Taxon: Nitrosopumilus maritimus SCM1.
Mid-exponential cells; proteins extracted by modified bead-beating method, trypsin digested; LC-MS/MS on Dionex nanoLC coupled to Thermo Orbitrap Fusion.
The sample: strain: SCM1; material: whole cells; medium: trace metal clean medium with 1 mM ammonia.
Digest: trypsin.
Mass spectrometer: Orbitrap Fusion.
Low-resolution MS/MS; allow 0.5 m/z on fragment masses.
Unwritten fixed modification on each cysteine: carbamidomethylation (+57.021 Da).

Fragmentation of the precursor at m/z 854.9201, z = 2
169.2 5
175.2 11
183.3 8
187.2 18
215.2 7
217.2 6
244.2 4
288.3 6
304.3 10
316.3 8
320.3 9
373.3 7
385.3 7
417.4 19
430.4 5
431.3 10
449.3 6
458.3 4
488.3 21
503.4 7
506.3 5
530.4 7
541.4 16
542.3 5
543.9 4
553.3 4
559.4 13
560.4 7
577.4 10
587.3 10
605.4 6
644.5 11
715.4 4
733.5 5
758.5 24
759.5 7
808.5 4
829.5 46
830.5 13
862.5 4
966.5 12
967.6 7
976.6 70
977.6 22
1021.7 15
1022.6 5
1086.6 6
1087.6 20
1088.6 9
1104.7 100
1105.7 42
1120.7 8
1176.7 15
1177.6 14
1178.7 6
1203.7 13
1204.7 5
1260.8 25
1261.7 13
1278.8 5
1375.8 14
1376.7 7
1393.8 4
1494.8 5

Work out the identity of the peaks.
{"y1 +R": 175.2, "y2 +E": 304.3, "y3 +L": 417.4, "y4 +I": 530.4, "y5 +N": 644.5, "y6 +N": 758.5, "y7 +A": 829.5, "y8 +F": 976.6, "y9 +Q": 1104.7, "y10 +V": 1203.7, "y11 +G": 1260.8, "y12 +D": 1375.8, "b2 +EG": 187.2, "b4 +FD": 449.3, "b5 +G": 506.3, "b6 +V": 605.4, "b7 +Q": 733.5, "y9-H2O": 1086.6, "y9-NH3": 1087.6, "y9-H2O++": 543.9, "b2-H2O": 169.2, "b3-H2O": 316.3, "b4-H2O": 431.3, "b5-H2O": 488.3, "b6-H2O": 587.3, "b7-H2O": 715.4, "b8-H2O": 862.5, "a6": 577.4, "y6 13C": 759.5, "y7 13C": 830.5, "y8 13C": 977.6, "y9-NH3 13C": 1088.6, "y9 13C": 1105.7, "y10 13C": 1204.7, "y11 13C": 1261.7, "y12 13C": 1376.7}

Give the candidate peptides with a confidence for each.
EGFDGVQFANNILER - firm

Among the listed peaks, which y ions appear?
y1, y2, y3, y4, y5, y6, y7, y8, y9, y10, y11 and y12.

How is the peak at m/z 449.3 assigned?
Assignment for m/z 449.3: b4, i.e. the first 4 residues (EGFD), charge 1+.